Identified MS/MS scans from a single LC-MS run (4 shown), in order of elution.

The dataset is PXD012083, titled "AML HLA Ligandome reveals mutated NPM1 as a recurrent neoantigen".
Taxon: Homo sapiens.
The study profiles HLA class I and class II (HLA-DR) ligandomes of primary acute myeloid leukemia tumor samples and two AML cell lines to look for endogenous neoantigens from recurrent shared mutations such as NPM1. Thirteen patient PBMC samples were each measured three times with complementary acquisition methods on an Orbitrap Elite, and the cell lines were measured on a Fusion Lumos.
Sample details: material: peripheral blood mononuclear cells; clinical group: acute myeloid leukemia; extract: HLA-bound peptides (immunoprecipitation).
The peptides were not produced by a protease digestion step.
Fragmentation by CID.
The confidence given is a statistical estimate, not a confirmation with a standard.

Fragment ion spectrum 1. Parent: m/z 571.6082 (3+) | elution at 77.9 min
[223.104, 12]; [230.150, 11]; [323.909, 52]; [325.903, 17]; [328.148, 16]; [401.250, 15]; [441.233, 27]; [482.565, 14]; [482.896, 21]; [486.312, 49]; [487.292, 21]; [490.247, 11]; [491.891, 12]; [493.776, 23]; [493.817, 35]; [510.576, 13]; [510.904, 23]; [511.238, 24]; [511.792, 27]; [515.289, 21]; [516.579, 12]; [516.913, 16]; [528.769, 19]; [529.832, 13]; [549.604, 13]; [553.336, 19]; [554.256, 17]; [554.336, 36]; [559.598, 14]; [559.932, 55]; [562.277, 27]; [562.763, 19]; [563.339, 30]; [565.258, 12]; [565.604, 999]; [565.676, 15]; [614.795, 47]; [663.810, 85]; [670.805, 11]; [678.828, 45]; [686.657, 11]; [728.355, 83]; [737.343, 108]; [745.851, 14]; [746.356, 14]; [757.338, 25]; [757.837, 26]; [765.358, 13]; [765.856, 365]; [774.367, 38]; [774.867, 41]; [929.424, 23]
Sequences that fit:
- QEVQSSRSGRGGNFGF (90%)
Modifications: none; Chemical formula: C71H109N25O25; Backbone bonds with an ion: 5 of 15; Precursor neutral mass: 1711.803 Da
Ions assigned:
[223.104, 12] <y2>; [230.150, 11] <none>; [323.909, 52] <none>; [325.903, 17] <none>; [328.148, 16] <none>; [401.250, 15] <none>; [441.233, 27] <none>; [482.565, 14] <none>; [482.896, 21] <none>; [486.312, 49] <none>; [487.292, 21] <none>; [490.247, 11] <none>; [491.891, 12] <none>; [493.776, 23] <none>; [493.817, 35] <none>; [510.576, 13] <none>; [510.904, 23] <none>; [511.238, 24] <none>; [511.792, 27] <none>; [515.289, 21] <none>; [516.579, 12] <none>; [516.913, 16] <none>; [528.769, 19] <none>; [529.832, 13] <none>; [549.604, 13] <none>; [553.336, 19] <none>; [554.256, 17] <b5-H2O>; [554.336, 36] <none>; [559.598, 14] <none>; [559.932, 55] <none>; [562.277, 27] <y11-H2O 2+>; [562.763, 19] <y11-NH3 2+>; [563.339, 30] <none>; [565.258, 12] <none>; [565.604, 999] <precursor-H2O 3+>; [565.676, 15] <none>; [614.795, 47] <y12 2+>; [663.810, 85] <b13-NH3 2+>; [670.805, 11] <none>; [678.828, 45] <y13 2+>; [686.657, 11] <none>; [728.355, 83] <y14 2+>; [737.343, 108] <y7-NH3>; [745.851, 14] <b14 2+>; [746.356, 14] <b14 2+ iso1>; [757.338, 25] <none>; [757.837, 26] <none>; [765.358, 13] <b15-H2O 2+>; [765.856, 365] <b15-NH3 2+>; [774.367, 38] <b15 2+>; [774.867, 41] <b15 2+ iso1>; [929.424, 23] <none>

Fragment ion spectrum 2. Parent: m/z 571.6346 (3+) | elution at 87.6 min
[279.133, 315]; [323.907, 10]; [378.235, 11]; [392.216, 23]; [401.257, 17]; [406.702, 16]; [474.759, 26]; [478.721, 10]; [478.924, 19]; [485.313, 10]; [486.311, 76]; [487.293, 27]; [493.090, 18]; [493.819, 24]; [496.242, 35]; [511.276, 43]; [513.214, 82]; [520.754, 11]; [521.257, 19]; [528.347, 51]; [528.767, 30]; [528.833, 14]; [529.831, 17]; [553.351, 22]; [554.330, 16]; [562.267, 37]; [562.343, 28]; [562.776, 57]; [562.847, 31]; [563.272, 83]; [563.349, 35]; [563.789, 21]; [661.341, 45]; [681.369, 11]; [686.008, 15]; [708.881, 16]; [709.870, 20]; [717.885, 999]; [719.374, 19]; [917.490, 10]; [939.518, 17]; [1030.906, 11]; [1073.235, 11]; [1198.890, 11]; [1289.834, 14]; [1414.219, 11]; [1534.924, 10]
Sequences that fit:
- RMHAPGKGLSQSALPY (90%)
Modifications: none; Chemical formula: C75H121N23O21S; Backbone bonds with an ion: 4 of 15; Precursor neutral mass: 1711.882 Da
Ions assigned:
[279.133, 315] <y2>; [323.907, 10] <none>; [378.235, 11] <none>; [392.216, 23] <y3>; [401.257, 17] <none>; [406.702, 16] <none>; [474.759, 26] <b9 2+>; [478.721, 10] <none>; [478.924, 19] <none>; [485.313, 10] <none>; [486.311, 76] <none>; [487.293, 27] <none>; [493.090, 18] <none>; [493.819, 24] <none>; [496.242, 35] <b4>; [511.276, 43] <none>; [513.214, 82] <none>; [520.754, 11] <none>; [521.257, 19] <none>; [528.347, 51] <none>; [528.767, 30] <none>; [528.833, 14] <none>; [529.831, 17] <none>; [553.351, 22] <none>; [554.330, 16] <none>; [562.267, 37] <none>; [562.343, 28] <none>; [562.776, 57] <none>; [562.847, 31] <none>; [563.272, 83] <none>; [563.349, 35] <none>; [563.789, 21] <none>; [661.341, 45] <b13 2+>; [681.369, 11] <none>; [686.008, 15] <none>; [708.881, 16] <b14-H2O 2+>; [709.870, 20] <none>; [717.885, 999] <b14 2+>; [719.374, 19] <none>; [917.490, 10] <none>; [939.518, 17] <none>; [1030.906, 11] <none>; [1073.235, 11] <none>; [1198.890, 11] <none>; [1289.834, 14] <none>; [1414.219, 11] <none>; [1534.924, 10] <none>

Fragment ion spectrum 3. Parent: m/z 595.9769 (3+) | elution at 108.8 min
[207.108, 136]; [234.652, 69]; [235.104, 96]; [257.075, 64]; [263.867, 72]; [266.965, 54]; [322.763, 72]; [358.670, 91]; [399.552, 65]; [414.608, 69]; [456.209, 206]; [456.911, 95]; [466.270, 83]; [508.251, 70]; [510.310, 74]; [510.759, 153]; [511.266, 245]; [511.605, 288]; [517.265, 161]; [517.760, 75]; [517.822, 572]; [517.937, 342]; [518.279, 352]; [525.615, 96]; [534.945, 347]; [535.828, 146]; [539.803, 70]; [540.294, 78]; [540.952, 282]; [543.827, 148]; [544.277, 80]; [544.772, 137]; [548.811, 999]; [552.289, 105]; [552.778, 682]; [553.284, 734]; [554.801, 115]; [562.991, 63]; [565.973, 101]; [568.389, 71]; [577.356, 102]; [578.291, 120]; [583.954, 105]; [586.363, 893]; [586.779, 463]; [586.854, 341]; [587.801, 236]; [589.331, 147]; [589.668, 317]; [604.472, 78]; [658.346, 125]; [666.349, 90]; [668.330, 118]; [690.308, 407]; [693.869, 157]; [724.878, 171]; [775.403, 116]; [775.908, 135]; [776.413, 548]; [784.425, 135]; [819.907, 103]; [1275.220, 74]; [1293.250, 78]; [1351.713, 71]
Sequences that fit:
- SFPKDDPSKPVHLTAF (90%)
Modifications: none; Chemical formula: C83H124N20O24; Backbone bonds with an ion: 6 of 15; Precursor neutral mass: 1784.909 Da
Ions assigned:
[207.108, 136] <none>; [234.652, 69] <none>; [235.104, 96] <b2>; [257.075, 64] <none>; [263.867, 72] <none>; [266.965, 54] <none>; [322.763, 72] <none>; [358.670, 91] <none>; [399.552, 65] <none>; [414.608, 69] <none>; [456.209, 206] <int. PKDD>; [456.911, 95] <none>; [466.270, 83] <none>; [508.251, 70] <none>; [510.310, 74] <none>; [510.759, 153] <none>; [511.266, 245] <none>; [511.605, 288] <none>; [517.265, 161] <none>; [517.760, 75] <none>; [517.822, 572] <none>; [517.937, 342] <none>; [518.279, 352] <none>; [525.615, 96] <none>; [534.945, 347] <none>; [535.828, 146] <none>; [539.803, 70] <y10-H2O 2+>; [540.294, 78] <y10-NH3 2+>; [540.952, 282] <none>; [543.827, 148] <none>; [544.277, 80] <none>; [544.772, 137] <none>; [548.811, 999] <y10 2+>; [552.289, 105] <none>; [552.778, 682] <none>; [553.284, 734] <none>; [554.801, 115] <none>; [562.991, 63] <none>; [565.973, 101] <none>; [568.389, 71] <none>; [577.356, 102] <none>; [578.291, 120] <none>; [583.954, 105] <none>; [586.363, 893] <none>; [586.779, 463] <none>; [586.854, 341] <none>; [587.801, 236] <none>; [589.331, 147] <none>; [589.668, 317] <none>; [604.472, 78] <none>; [658.346, 125] <none>; [666.349, 90] <none>; [668.330, 118] <b12 2+>; [690.308, 407] <b6>; [693.869, 157] <none>; [724.878, 171] <b13 2+>; [775.403, 116] <b14 2+>; [775.908, 135] <b14 2+ iso1>; [776.413, 548] <y14 2+>; [784.425, 135] <y7>; [819.907, 103] <none>; [1275.220, 74] <none>; [1293.250, 78] <none>; [1351.713, 71] <none>

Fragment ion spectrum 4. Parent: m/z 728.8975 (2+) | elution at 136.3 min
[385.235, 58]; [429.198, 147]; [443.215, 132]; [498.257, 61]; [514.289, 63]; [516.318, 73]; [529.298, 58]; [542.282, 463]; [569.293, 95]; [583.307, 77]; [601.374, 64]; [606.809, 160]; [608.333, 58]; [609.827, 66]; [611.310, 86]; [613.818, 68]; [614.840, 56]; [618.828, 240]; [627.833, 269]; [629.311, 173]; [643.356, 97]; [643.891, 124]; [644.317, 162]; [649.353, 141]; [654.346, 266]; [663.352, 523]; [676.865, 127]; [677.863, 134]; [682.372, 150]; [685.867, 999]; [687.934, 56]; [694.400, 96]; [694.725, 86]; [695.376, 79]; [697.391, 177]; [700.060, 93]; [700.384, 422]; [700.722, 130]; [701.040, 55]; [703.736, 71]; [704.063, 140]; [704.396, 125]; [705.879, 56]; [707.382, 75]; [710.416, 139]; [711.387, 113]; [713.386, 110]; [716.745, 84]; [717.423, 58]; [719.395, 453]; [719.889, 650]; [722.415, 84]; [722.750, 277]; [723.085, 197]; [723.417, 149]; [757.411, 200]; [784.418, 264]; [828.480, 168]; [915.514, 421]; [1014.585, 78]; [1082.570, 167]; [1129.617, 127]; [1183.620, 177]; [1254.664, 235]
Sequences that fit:
- IDVDVSKPDLTAAL (99%)
Modifications: none; Chemical formula: C64H109N15O23; Backbone bonds with an ion: 10 of 13; Precursor neutral mass: 1455.780 Da
Ions assigned:
[385.235, 58] <none>; [429.198, 147] <int. DVDV>; [443.215, 132] <b4>; [498.257, 61] <int. PDLTA>; [514.289, 63] <a5>; [516.318, 73] <none>; [529.298, 58] <none>; [542.282, 463] <b5>; [569.293, 95] <int. PDLTAA>; [583.307, 77] <b11-H2O 2+>; [601.374, 64] <none>; [606.809, 160] <none>; [608.333, 58] <none>; [609.827, 66] <none>; [611.310, 86] <b6-H2O>; [613.818, 68] <none>; [614.840, 56] <y12 2+>; [618.828, 240] <b12-H2O 2+>; [627.833, 269] <b12 2+>; [629.311, 173] <b6>; [643.356, 97] <none>; [643.891, 124] <none>; [644.317, 162] <none>; [649.353, 141] <none>; [654.346, 266] <b13-H2O 2+>; [663.352, 523] <b13 2+>; [676.865, 127] <none>; [677.863, 134] <none>; [682.372, 150] <y7-H2O>; [685.867, 999] <none>; [687.934, 56] <none>; [694.400, 96] <none>; [694.725, 86] <none>; [695.376, 79] <none>; [697.391, 177] <none>; [700.060, 93] <none>; [700.384, 422] <y7>; [700.722, 130] <none>; [701.040, 55] <none>; [703.736, 71] <none>; [704.063, 140] <none>; [704.396, 125] <none>; [705.879, 56] <none>; [707.382, 75] <none>; [710.416, 139] <none>; [711.387, 113] <none>; [713.386, 110] <none>; [716.745, 84] <none>; [717.423, 58] <none>; [719.395, 453] <none>; [719.889, 650] <precursor-H2O 2+>; [722.415, 84] <none>; [722.750, 277] <none>; [723.085, 197] <none>; [723.417, 149] <none>; [757.411, 200] <b7>; [784.418, 264] <none>; [828.480, 168] <y8>; [915.514, 421] <y9>; [1014.585, 78] <y10>; [1082.570, 167] <b10>; [1129.617, 127] <y11>; [1183.620, 177] <b11>; [1254.664, 235] <b12>